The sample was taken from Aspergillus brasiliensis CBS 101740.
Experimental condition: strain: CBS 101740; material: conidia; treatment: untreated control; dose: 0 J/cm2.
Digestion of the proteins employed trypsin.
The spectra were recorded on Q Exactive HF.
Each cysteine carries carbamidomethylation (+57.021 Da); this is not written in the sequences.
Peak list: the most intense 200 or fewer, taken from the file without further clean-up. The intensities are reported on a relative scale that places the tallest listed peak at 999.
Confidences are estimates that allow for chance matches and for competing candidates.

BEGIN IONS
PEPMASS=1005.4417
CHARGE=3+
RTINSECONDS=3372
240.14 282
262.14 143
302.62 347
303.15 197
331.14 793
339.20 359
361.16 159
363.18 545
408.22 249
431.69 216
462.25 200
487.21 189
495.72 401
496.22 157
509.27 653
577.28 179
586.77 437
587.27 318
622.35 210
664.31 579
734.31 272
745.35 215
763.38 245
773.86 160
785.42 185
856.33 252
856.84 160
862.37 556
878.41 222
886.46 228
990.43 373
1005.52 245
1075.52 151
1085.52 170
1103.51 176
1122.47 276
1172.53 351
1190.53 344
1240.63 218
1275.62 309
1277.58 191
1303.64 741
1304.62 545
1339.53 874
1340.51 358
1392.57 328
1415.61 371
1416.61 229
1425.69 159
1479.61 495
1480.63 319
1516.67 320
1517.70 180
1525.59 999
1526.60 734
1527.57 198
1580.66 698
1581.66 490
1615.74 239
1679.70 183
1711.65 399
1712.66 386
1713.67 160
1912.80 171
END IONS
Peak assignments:
262.14  y(2)
363.18  y(3)
462.25  y(4)
577.28  y(5)
664.31  y(6)
763.38  y(7)
878.41  y(8)
1122.47  y(10)
1339.53  y(12)
1525.59  y(14)
1711.65  y(15)
856.33  y(15)^2
734.31  b(6)
862.37  b(7)
431.69  b(7)^2
990.43  b(8)
495.72  b(8)^2
1103.51  b(9)
1190.53  b(10)
1303.64  b(11)
745.35  b(12)^2
773.86  b(13)^2
487.21  b(8)-NH3^2
1085.52  b(9)-H2O
1172.53  b(10)-H2O
586.77  b(10)-H2O^2
496.22  b(8)^2 iso1
587.27  b(10)-H2O^2 iso1
1526.60  y(14) iso1
1712.66  y(15) iso1
1713.67  y(15) iso2
Call: ERM(ox)ETAQQLSIWGEGCDEDVSDVTDK
Posterior probability: 99%
Also possible: n/a
Modifications: oxidation on M3; Theoretical neutral mass: 3013.2917 Da; Explained intensity: 52%; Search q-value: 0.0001; Protein: Sphingolipid long chain base-responsive protein PIL1 (ASPBRDRAFT_673367, A0A1L9UMG1); Protein positions: 79-104; Species: Aspergillus brasiliensis